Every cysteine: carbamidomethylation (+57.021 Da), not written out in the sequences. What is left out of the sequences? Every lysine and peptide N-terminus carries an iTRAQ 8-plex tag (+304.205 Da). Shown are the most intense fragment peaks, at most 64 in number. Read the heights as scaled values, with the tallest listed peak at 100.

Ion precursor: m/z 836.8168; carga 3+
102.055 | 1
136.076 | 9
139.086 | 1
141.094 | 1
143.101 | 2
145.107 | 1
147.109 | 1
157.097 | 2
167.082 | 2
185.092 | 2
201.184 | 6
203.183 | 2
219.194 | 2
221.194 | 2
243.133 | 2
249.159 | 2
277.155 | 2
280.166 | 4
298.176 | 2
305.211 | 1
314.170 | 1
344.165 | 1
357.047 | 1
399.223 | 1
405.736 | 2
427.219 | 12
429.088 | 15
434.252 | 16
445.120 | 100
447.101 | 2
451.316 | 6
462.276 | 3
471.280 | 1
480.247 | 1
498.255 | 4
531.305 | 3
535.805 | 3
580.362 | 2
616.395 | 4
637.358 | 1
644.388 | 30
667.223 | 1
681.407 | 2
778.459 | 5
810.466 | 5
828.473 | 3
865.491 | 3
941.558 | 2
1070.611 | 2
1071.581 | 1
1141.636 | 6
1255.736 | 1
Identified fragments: imm E (102.055) | imm Y (136.076) | internal IPS-H2O (280.166) | internal IPS (298.176) | cleaved tag (305.211) | internal LEA (314.170) | internal LSPT (399.223) | internal PSLE (427.219) | b1 (434.252) | y1 (451.316) | internal PSLEA (498.255) | b2 (531.305) | y2 (580.362) | a3 (616.395) | internal PIPSLE (637.358) | b3 (644.388) | y3 (681.407) | y4 (778.459) | b5-H2O (810.466) | b5 (828.473) | y5 (865.491) | b6 (941.558) | b7 (1070.611) | b8 (1141.636)
Assignment: EPIPSLEAIYLLSPTEK
Assignment confidence: 99%
Chemical formula: C102[13C]14H190N24[15N]2O34; Error: -2.5 ppm; Share of listed intensity explained: 44%; Protein match: Syntaxin-binding protein 2 (Stxbp2, Q62753); Precursor neutral mass: 2507.429 Da; Order not shown by the fragments: P4-S5, I9-L12

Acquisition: The sample under study is from Rattus rattus. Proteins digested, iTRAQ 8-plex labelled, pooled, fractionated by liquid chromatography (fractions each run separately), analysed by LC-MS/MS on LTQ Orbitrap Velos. Proteolytic enzyme: trypsin. Instrument: LTQ Orbitrap Velos; fragmentation: HCD.